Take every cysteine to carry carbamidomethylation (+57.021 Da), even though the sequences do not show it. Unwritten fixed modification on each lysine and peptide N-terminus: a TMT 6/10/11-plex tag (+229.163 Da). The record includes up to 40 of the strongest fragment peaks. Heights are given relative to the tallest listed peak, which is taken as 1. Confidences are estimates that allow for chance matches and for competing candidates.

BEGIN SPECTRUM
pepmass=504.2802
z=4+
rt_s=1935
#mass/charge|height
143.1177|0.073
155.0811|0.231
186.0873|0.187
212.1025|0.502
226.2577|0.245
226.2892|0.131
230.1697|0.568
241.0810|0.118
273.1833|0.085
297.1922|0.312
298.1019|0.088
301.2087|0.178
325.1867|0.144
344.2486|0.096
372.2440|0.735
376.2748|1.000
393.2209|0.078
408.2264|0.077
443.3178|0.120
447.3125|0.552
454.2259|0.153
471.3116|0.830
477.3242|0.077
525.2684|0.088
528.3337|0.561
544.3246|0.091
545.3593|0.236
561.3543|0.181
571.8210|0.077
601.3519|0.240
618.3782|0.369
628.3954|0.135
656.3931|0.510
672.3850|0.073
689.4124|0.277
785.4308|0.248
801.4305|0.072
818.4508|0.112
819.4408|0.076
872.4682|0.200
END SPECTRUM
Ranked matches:
1) AAVGQESPGGLEAGNAK, probability 99%
Precursor mass error: +1.0 ppm | Backbone bonds with an ion: 13 of 16 | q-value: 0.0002 | Protein's organism: Homo sapiens | Observed mass: 2013.092 Da | Stretches of unproven order: P8-L11
Peak labels: 376.2748 y(1)+; 471.3116 b(3)+; 372.2440 b(2)+; 230.1697 cleaved tag; 528.3337 b(4)+; 447.3125 y(2)+; 656.3931 b(5)+; 212.1025 int. PGG; 618.3782 y(4)+; 689.4124 y(5)+; 785.4308 b(6)+; 601.3519 y(4)-NH3+; 155.0811 int. PG; 872.4682 b(7)+; 186.0873 int. GQ; 561.3543 y(3)+; 301.2087 b(1)+; 454.2259 int. PGGLE; 325.1867 int. PGGL; 628.3954 a(5)+; 443.3178 a(3)+; 818.4508 y(6)+; 344.2486 a(2)+; 544.3246 y(3)-NH3+; 525.2684 int. PGGLEA; 571.8210 y(10)++; 672.3850 y(5)-NH3+; 801.4305 y(6)-NH3+

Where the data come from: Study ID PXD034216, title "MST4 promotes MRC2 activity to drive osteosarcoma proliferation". Species sampled: Homo sapiens. Peptides were generated by digestion with trypsin. How were the spectra acquired? On Orbitrap Fusion, using HCD.